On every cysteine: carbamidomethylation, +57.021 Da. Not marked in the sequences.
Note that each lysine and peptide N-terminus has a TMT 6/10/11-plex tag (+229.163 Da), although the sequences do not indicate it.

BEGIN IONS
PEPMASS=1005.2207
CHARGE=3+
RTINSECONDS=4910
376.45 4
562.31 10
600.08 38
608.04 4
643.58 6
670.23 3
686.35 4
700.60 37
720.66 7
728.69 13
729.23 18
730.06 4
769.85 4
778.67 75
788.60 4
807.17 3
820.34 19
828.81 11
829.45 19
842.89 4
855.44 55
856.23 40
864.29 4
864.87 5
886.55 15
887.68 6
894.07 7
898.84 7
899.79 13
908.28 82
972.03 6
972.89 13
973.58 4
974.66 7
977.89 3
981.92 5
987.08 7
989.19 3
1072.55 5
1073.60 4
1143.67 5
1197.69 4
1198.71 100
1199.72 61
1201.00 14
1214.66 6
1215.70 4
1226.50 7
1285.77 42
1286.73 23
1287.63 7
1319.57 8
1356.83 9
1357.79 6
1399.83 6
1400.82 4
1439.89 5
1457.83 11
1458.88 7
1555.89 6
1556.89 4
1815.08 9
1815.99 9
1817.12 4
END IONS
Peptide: AGQTVTVWAANAGVTASPPTDLIWK at M+1 (good, 90%)
Mods: only the fixed ones
Intensity explained: 77%
Bonds covered: 15 of 24
Source protein: Lamin-B1 (Lmnb1, P14733)
Species: Mus musculus
Order not fixed by the main ion series: A1-V5, T6-V7, P18-D21
Fragment ions:
mz,ion
1198.71,y8
908.28,b17(2+)
778.67,b14(2+)
1199.72,y8 iso1
855.44,b16-H2O(2+)
1285.77,y9
600.08,y8(2+)
700.60,b12(2+)
1286.73,y9 iso1
820.34,b15-H2O(2+) or b15-NH3(2+)
729.23,b13(2+)
886.55,b7
899.79,y15(2+) or b17-NH3(2+)
1457.83,y11
828.81,b15(2+)
562.31,y2
1356.83,y10
1815.08,b17
1815.99,b17 iso1
1458.88,y11 iso1
1399.83,b12
1214.66,b10
1357.79,y10 iso1
643.58,y9(2+)
1555.89,b14
887.68,b7 iso1
1143.67,b9
1072.55,b8
788.60,y4
1197.69,b10-NH3
686.35,b5
1073.60,b8 iso1
376.45,y1
1400.82,b12 iso1
1215.70,b10 iso1
842.89,y14(2+)

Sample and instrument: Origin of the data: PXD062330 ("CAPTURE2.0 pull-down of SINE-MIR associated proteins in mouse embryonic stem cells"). The specimen is from Mus musculus. The sample: strain: embryonic stem cells; material: cells; extract: CAPTURE2.0 biotin pull-down (biotinylated dCas9 with MIR-targeting sgRNAs). The digestion used trypsin. MS instrument: Orbitrap Eclipse | fragmentation: CID. The fragment scans are low resolution (about ±0.5 m/z).